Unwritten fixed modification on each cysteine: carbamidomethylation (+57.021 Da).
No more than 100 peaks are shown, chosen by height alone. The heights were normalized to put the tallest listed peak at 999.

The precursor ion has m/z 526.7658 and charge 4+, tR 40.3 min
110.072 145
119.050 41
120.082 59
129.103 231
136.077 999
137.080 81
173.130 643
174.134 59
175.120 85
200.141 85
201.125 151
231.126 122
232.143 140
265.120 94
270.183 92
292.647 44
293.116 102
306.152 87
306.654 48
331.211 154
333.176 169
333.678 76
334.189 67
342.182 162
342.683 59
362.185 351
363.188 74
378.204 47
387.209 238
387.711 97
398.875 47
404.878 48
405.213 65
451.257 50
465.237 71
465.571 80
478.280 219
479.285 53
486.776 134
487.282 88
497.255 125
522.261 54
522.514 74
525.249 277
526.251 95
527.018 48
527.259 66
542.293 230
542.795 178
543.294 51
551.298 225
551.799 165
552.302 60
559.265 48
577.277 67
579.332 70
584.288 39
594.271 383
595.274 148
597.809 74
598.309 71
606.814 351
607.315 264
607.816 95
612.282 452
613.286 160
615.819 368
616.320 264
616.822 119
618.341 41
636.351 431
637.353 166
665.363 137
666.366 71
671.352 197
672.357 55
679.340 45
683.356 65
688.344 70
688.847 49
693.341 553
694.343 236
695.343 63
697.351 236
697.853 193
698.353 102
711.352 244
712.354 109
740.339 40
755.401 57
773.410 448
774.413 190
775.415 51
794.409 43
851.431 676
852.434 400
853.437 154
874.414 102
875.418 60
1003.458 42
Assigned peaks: imm H at 110.072 | imm F at 120.082 | imm Y at 136.077 | imm Y+i at 137.080 | y1 at 175.120 | int(AK) at 200.141 | y2 at 232.143 | int(YE-28) at 265.120 | int(YE) at 293.116 | y3 at 331.211 | a3 at 334.189 | b3 at 362.185 | b3+i at 363.188 | y7-18^2 at 378.204 | y7^2 at 387.209 | y7^2+i at 387.711 | int(GTFV) at 405.213 | y8^2 at 451.257 | y12^3 at 465.237 | y12^3+i at 465.571 | y4 at 478.280 | y4+i at 479.285 | y9^2 at 486.776 | y9^2+i at 487.282 | parent-18^4 at 522.261 | parent-18^4+i at 522.514 | y10-18^2 at 542.293 | y10-18^2+i at 542.795 | y10-18^2+2i at 543.294 | y10^2 at 551.298 | y10^2+i at 551.799 | y10^2+2i at 552.302 | y5 at 579.332 | a5 at 584.288 | b5-18 at 594.271 | b5-18+i at 595.274 | y11-18^2 at 606.814 | y11-18^2+i at 607.315 | y11-18^2+2i at 607.816 | b5 at 612.282 | b5+i at 613.286 | y11^2 at 615.819 | y11^2+i at 616.320 | y11^2+2i at 616.822 | y6-18 at 618.341 | y6 at 636.351 | y6+i at 637.353 | a6 at 683.356 | y12-18^2 at 688.344 | y12-18^2+i at 688.847 | b6-18 at 693.341 | b6-18+i at 694.343 | b6-18+2i at 695.343 | y12^2 at 697.351 | y12^2+i at 697.853 | y12^2+2i at 698.353 | b6 at 711.352 | b6+i at 712.354 | y7-18 at 755.401 | y7 at 773.410 | y7+i at 774.413 | y7+2i at 775.415 | b7 at 874.414 | b7+i at 875.418 | b8 at 1003.458
Call: (pyro)-QLHYSVYEEAKHGTFVGR
Confidence: confident
PTMs: cyclisation to pyroglutamate on the N-terminus
Formula: C96H138N26O28
Theoretical neutral mass: 2103.0174 Da
Error: +7.9 ppm
Intensity explained: 69%
Bond coverage: 14 of 17
Neutral mass: 2103.034 Da

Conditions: Taxonomy: Homo sapiens. The peptide ions were fragmented by HCD.